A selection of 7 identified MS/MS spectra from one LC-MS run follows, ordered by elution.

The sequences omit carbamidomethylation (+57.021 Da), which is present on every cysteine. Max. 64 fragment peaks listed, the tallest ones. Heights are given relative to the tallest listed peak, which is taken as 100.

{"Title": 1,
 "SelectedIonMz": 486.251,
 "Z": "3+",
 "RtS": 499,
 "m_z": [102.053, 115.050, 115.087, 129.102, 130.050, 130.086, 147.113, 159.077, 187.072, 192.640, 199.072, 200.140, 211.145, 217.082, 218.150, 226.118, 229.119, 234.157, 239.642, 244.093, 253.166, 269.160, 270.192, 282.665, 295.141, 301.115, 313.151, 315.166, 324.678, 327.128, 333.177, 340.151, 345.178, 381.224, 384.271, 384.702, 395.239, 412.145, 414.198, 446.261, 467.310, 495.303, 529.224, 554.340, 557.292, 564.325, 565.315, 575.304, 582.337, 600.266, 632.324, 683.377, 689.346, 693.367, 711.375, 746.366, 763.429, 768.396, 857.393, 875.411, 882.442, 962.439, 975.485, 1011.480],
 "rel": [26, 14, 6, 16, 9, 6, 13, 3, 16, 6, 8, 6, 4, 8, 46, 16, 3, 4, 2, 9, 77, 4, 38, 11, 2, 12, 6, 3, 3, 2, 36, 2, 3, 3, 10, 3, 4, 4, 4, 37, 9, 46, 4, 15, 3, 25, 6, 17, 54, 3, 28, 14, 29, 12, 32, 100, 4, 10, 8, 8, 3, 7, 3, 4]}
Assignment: LRPQSEGGGEIDAK
P(correct): 0.99
Also possible: -
Calculated mass: 1455.7318 Da
Marked peaks:
147.113,y1
218.150,y2
333.177,y3
446.261,y4
575.304,y5
632.324,y6
689.346,y7
345.178,y7++
746.366,y8
875.411,y9
962.439,y10
270.192,b2
495.303,b4
582.337,b5
711.375,b6
768.396,b7
384.702,b7++
882.442,b9
1011.480,b10
129.102,y1-H2O
130.086,y1-NH3
200.140,y2-H2O
315.166,y3-H2O
557.292,y5-H2O
857.393,y9-H2O
253.166,b2-NH3
239.642,b4-NH3++
564.325,b5-H2O
565.315,b5-NH3
282.665,b5-H2O++
693.367,b6-H2O
467.310,a4
554.340,a5
115.050,int. GG
159.077,int. EG-CO
187.072,int. EG
199.072,int. SE-H2O
217.082,int. SE
226.118,int. PQ
229.119,int. ID
244.093,int. EGG
295.141,int. PQS-H2O
301.115,int. EGGG
313.151,int. PQS

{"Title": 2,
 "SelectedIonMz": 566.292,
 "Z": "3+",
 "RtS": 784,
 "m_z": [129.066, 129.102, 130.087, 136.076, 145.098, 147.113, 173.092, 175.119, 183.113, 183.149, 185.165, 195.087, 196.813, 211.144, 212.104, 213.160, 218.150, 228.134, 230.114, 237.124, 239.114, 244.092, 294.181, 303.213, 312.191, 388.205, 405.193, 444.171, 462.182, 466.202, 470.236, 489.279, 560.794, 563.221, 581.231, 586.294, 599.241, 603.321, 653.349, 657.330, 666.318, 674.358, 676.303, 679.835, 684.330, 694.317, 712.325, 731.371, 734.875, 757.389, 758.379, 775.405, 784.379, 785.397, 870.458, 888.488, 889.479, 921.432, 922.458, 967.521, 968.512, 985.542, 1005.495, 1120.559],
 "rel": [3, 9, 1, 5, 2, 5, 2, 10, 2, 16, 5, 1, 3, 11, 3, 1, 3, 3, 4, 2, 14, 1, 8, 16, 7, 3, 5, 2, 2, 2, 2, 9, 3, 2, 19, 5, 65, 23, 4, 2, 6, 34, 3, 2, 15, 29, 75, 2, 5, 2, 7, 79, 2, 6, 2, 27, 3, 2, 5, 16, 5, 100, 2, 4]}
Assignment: HTGSTDIPLTANGEKR
P(correct): 0.99
Also possible: -
Calculated mass: 1695.8540 Da
Marked peaks:
175.119,y1
303.213,y2
489.279,y4
603.321,y5
674.358,y6
775.405,y7
388.205,y7++
888.488,y8
985.542,y9
239.114,b2
599.241,b6
712.325,b7
405.193,b8++
922.458,b9
586.294,y5-NH3
657.330,y6-NH3
757.389,y7-H2O
758.379,y7-NH3
968.512,y9-NH3
466.202,b5-H2O
581.231,b6-H2O
694.317,b7-H2O
1005.495,b10-H2O
684.330,a7
145.098,int. TA-CO
173.092,int. TA
183.149,int. IP-CO
211.144,int. IP
294.181,int. PLT-H2O
312.191,int. PLT

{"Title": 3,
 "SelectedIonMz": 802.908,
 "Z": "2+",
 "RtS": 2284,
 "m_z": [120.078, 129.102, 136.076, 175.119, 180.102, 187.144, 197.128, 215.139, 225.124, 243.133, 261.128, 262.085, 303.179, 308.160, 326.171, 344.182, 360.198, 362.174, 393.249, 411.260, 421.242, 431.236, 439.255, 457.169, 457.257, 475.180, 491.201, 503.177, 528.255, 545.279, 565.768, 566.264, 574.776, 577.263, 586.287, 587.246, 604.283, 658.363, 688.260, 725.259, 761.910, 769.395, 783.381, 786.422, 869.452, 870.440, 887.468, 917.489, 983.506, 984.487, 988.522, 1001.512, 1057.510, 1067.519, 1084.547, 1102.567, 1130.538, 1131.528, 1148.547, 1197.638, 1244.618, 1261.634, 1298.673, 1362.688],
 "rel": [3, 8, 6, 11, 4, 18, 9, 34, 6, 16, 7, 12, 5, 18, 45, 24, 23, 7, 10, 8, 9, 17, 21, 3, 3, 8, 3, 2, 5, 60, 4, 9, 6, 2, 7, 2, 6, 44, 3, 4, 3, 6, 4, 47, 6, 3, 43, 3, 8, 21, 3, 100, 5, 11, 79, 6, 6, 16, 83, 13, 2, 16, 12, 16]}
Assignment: EITIM[Oxidation]NTQINAGQR
P(correct): 0.99
Also possible: -
Calculated mass: 1603.7988 Da
Marked peaks:
175.119,y1
303.179,y2
360.198,y3
431.236,y4
545.279,y5
658.363,y6
786.422,y7
887.468,y8
1001.512,y9
1148.547,y10
574.776,y10++
1261.634,y11
1362.688,y12
243.133,b2
344.182,b3
528.255,y5-NH3
769.395,y7-NH3
869.452,y8-H2O
870.440,y8-NH3
983.506,y9-H2O
984.487,y9-NH3
1084.547,y10-CH4SO
1130.538,y10-H2O
1131.528,y10-NH3
565.768,y10-H2O++
566.264,y10-NH3++
1197.638,y11-CH4SO
1298.673,y12-CH4SO
225.124,b2-H2O
326.171,b3-H2O
439.255,b4-H2O
586.287,b5-H2O
215.139,a2
261.128,int. IM[Oxidation]
262.085,int. M[Oxidation]N
362.174,int. TIM[Oxidation]

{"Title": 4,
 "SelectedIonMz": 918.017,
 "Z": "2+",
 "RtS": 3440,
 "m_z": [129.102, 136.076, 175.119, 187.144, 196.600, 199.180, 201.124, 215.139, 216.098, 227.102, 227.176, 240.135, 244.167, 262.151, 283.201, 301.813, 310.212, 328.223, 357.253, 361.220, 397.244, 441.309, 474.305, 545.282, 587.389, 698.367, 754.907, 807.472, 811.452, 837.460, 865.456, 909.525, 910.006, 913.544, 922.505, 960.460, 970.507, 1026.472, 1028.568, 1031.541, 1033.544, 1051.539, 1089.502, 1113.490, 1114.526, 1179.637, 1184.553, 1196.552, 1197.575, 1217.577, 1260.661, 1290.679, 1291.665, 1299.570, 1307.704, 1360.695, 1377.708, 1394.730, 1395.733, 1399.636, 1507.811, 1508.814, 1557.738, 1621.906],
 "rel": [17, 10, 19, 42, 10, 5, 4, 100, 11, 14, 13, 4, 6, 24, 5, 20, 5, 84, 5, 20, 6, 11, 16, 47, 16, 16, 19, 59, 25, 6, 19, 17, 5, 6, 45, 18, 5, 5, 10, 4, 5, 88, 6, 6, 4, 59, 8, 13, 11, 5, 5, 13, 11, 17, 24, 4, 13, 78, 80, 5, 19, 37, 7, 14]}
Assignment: TLLLSQKEDGYLLVSR
P(correct): 0.99
Also possible: -
Calculated mass: 1834.0200 Da
Marked peaks:
175.119,y1
262.151,y2
361.220,y3
474.305,y4
587.389,y5
807.472,y7
922.505,y8
1051.539,y9
1179.637,y10
1307.704,y11
1394.730,y12
1507.811,y13
215.139,b2
328.223,b3
441.309,b4
913.544,b8
1028.568,b9
1033.544,y9-H2O
1290.679,y11-NH3
1377.708,y12-NH3
310.212,b3-H2O
187.144,a2
199.180,int. LL-CO
201.124,int. LS
216.098,int. SQ
227.176,int. LL
136.076,imm Y
1395.733,y12 iso1

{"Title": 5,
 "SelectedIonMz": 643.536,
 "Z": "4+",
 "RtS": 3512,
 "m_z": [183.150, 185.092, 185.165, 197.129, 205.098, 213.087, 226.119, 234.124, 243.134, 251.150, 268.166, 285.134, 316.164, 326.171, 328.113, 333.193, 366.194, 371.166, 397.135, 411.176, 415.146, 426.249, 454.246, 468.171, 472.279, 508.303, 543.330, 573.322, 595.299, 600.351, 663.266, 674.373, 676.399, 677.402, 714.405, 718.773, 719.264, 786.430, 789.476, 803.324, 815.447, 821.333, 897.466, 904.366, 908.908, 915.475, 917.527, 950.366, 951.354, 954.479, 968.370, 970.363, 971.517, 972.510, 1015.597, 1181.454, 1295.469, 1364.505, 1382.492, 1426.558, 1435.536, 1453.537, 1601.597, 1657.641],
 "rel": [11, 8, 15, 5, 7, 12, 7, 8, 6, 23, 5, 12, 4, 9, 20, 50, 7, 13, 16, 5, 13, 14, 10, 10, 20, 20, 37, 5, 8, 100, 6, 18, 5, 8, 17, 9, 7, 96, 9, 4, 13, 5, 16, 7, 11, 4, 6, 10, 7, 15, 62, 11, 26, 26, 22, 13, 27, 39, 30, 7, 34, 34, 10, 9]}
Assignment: IHCHDGTM[Oxidation]PDDSAFGQWGPIWK
P(correct): 0.99
Also possible: -
Calculated mass: 2570.1107 Da
Marked peaks:
333.193,y2
543.330,y4
600.351,y5
786.430,y6
971.517,y8
251.150,b2
411.176,b3
663.266,b5
821.333,b7
968.370,b8
1295.469,b11
1382.492,b12
1453.537,b13
1657.641,b15
316.164,y2-NH3
897.466,y7-NH3
954.479,y8-NH3
803.324,b7-H2O
950.366,b8-H2O
1364.505,b12-H2O
1435.536,b13-H2O
185.092,int. PD-CO
205.098,int. FG
213.087,int. PD
268.166,int. GPI
328.113,int. PDD
415.146,int. PDDS
454.246,int. WGPI

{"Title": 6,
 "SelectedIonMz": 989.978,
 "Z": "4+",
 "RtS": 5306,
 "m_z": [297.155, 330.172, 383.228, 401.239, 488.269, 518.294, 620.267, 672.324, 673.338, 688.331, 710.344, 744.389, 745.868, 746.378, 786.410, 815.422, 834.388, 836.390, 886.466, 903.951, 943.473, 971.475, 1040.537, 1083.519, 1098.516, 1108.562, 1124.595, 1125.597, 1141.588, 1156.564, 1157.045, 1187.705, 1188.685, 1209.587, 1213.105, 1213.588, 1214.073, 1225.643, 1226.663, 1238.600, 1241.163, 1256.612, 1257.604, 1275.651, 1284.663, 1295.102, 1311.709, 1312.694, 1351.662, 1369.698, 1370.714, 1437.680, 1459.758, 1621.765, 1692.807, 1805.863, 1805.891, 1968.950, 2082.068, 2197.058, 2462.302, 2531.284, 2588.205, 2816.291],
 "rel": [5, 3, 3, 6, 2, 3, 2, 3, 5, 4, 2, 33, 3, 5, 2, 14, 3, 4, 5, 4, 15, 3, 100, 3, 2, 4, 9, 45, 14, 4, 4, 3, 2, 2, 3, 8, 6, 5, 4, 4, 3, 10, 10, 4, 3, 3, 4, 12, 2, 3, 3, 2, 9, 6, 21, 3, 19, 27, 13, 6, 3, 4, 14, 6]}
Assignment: FSLETGTKDFVGHAMALYLNDNYLDTPGAAPETIER
P(correct): 0.90
Also possible: -
Calculated mass: 3955.8938 Da
Marked peaks:
518.294,y4
744.389,y6
815.422,y7
886.466,y8
943.473,y9
1040.537,y10
1141.588,y11
1256.612,y12
1369.698,y13
710.344,b13++
745.868,b14++
1621.765,b15
1692.807,b16
1805.891,b17
1968.950,b18
2588.205,b23
1238.600,y12-H2O
297.155,int. PGAA

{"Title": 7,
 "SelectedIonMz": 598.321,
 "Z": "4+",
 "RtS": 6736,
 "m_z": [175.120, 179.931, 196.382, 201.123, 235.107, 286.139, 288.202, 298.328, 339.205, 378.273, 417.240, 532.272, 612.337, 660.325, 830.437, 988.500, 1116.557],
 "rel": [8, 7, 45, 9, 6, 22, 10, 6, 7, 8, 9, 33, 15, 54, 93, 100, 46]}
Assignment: ISSLAASFIGDLVQSAGLQDELR
P(correct): 0.90
Also possible: -
Calculated mass: 2389.2489 Da
Marked peaks:
175.120,y1
288.202,y2
417.240,y3
532.272,y4
660.325,y5
830.437,y7
988.500,y9
1116.557,y10
201.123,b2
612.337,b7-H2O
235.107,int. SF
286.139,int. IGD

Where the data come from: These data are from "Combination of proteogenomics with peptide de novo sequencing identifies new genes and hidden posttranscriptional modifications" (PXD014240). This sample is of Sordaria macrospora origin. Conditions of this sample: strain: R19027 (wild type); genotype: wild type; genome: PRJNA391581; material: mycelium; time: 7 days; medium: BMM liquid medium; method: trypsin digestion, pH 8. The peptides come from proteins digested with trypsin.